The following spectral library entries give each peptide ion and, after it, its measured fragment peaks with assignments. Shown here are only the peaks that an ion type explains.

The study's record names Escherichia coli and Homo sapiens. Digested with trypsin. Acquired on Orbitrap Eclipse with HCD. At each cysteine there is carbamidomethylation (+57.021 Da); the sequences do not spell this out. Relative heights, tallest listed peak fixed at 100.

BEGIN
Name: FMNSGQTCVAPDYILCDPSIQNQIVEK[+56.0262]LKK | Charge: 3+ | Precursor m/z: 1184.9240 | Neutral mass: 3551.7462
|mass|abundance|label|
|:---|:---|:---|
|1855.987|17.1|y15|
|1696.964|30.2|y14 isotope|
|1695.963|20.5|y14|
|1580.936|100.0|y13|
|1563.920|12.5|y13-NH3|
|1483.871|13.1|y12|
|1283.767|49.4|y10|
|1266.745|22.0|y10-NH3|
|1265.179|50.6|y21++ isotope|
|1264.675|17.3|y21++|
|1229.158|30.9|y20++|
|1155.710|30.5|y9|
|1096.456|15.2|b10|
|1079.438|16.1|b10-NH3|
|1078.442|11.1|b10-H2O|
|1041.667|13.2|y8|
|1008.399|18.7|b9-NH3|
|913.608|17.4|y7|
|800.525|25.6|y6|
|790.973|64.6|y13++|
|782.461|11.8|y13-NH3++|
|701.456|38.7|y5|
|648.245|14.2|b6-NH3|
|602.319|21.7|internal-PDYIL|
|572.414|32.8|y4|
|489.235|38.1|internal-PDYI|
|447.189|11.7|internal-APDY|
|393.159|16.2|b3|
|389.147|12.6|internal-LCD|
|388.291|17.2|y3|
|376.151|61.8|internal-PDY|
|361.154|14.1|internal-TCV|
|284.124|13.9|internal-APD|
|279.116|25.4|b2|
|275.208|23.0|y2|
|251.121|48.5|a2|
|213.087|35.6|internal-PD|
|202.082|26.9|internal-NS|
|185.092|13.9|internal-PS|
|136.075|33.1|immonium Y|
|129.102|19.2|y1-H2O|
|120.081|33.6|immonium F|
END
How sure: fairly confident

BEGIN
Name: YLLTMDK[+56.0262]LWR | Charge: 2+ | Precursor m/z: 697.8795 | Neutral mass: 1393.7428
|mass|abundance|label|
|:---|:---|:---|
|1118.605|66.6|y8|
|1101.587|7.5|y8-NH3|
|1005.521|71.5|y7|
|904.477|48.6|y6|
|773.432|18.5|y5|
|658.406|22.5|y4|
|474.282|8.5|y3|
|361.199|13.2|y2|
|277.155|65.2|b2|
|249.160|100.0|a2|
|175.119|23.8|y1|
|159.092|7.9|immonium W|
|136.076|78.4|immonium Y|
END
How sure: fairly confident

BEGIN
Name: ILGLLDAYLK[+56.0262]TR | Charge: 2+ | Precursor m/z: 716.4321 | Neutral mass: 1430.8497
|mass|abundance|label|
|:---|:---|:---|
|1318.770|6.5|y11|
|1205.686|87.0|y10|
|1148.666|10.5|y9|
|1035.582|84.1|y8|
|922.498|100.0|y7|
|807.472|50.4|y6|
|736.435|31.4|y5|
|719.403|4.6|y5-NH3|
|573.372|21.0|y4|
|460.288|16.4|y3|
|443.262|3.9|y3-NH3|
|399.224|5.3|internal-GLLD|
|397.281|21.9|b4|
|369.286|28.4|a4|
|284.197|83.3|b3|
|276.167|11.8|y2|
|229.118|5.5|internal-LD|
|227.175|35.2|b2|
|201.123|5.7|internal-LD-CO|
|199.180|59.2|a2|
|175.119|12.3|y1|
|171.113|6.2|internal-LG|
|143.118|8.4|internal-LG-CO|
|136.076|6.6|immonium Y|
END
How sure: fairly confident